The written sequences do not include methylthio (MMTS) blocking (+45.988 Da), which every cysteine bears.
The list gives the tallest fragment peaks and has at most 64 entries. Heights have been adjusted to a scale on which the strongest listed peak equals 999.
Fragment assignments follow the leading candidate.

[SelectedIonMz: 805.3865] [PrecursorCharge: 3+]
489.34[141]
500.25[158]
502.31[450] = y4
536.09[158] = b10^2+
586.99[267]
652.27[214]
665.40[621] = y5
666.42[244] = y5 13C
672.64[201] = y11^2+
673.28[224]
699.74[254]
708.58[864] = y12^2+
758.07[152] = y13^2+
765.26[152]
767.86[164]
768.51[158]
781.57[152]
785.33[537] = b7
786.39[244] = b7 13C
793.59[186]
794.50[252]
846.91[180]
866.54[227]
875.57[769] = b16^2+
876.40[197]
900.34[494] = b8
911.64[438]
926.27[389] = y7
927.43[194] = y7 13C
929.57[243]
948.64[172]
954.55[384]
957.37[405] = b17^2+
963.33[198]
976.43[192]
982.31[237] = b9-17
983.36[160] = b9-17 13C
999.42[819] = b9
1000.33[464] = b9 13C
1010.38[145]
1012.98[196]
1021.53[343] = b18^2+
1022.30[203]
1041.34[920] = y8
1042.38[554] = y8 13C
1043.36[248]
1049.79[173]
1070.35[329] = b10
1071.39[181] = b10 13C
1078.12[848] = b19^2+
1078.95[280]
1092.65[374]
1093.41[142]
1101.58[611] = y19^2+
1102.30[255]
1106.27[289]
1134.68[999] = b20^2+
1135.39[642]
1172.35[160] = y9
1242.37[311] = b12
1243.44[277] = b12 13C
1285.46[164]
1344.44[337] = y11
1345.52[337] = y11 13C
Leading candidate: LVTDENIDVAGDMDNFYEILK
Estimated confidence: firm, 99%
Formula: C106H164N24O38S
Calculated mass: 2413.1359 Da
Error: +0.7 ppm
Matched intensity: 64%
Bonds covered: 13 of 20
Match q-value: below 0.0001
From protein: Transgelin (BEMITA_LOCUS3501, A0A9P0F057)
Position in protein: 37-57

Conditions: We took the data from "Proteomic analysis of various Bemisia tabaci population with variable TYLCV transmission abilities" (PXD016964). Organism of origin: Bemisia tabaci. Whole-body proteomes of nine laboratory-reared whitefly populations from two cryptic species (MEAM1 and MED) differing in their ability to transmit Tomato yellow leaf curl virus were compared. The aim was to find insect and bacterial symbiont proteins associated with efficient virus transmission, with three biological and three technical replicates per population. The sample: material: whole adult insects; medium: cotton seedlings. Peptides were produced with trypsin as the protease. MS instrument: LTQ Orbitrap Velos. MS2 resolution: low (0.5 m/z tolerance).